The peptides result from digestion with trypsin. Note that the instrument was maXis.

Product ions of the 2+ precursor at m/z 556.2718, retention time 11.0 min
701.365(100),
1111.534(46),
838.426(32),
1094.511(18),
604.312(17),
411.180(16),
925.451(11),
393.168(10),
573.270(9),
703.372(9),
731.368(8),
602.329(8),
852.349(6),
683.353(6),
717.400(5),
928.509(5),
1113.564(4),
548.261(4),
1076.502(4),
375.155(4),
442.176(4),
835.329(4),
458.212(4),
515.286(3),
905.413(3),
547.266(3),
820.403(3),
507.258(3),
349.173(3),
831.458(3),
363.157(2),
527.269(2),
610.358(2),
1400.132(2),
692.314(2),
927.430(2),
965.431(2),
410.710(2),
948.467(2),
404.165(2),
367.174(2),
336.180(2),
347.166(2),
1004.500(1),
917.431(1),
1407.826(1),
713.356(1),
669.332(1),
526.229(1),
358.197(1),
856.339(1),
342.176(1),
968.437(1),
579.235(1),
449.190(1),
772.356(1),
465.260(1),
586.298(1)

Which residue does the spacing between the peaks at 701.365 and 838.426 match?
Observed 137.061, residue mass 137.059, matched to histidine (H).

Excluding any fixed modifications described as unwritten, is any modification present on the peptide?
Yes, it has carbamidomethylation on C7.

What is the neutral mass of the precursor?
1110.529 Da, where the mass equals 2 times (m/z − 1.00728).

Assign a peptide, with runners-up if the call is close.
WSHPPSC(cam)IK, firm

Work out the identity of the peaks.
y4 = 507.26, y5 +P = 604.31, y6 +P = 701.37, y7 +H = 838.43, y8 +S = 925.45, b3 +WSH = 411.18, b6 +PPS = 692.31, b7 +C(cam) = 852.35, b8 +I = 965.43, y5-H2O = 586.30, y6-H2O = 683.35, y6-H2O 2+ = 342.18, y7-H2O = 820.40, y7-H2O 2+ = 410.71, b3-H2O = 393.17, prec-H2O 2+ = 547.27, prec = 1111.53, internal-PPSC(cam) = 442.18

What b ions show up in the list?
b3, b6, b7 and b8.

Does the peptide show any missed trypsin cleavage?
The peptide contains none.

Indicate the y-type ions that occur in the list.
y4, y5, y6, y7 and y8.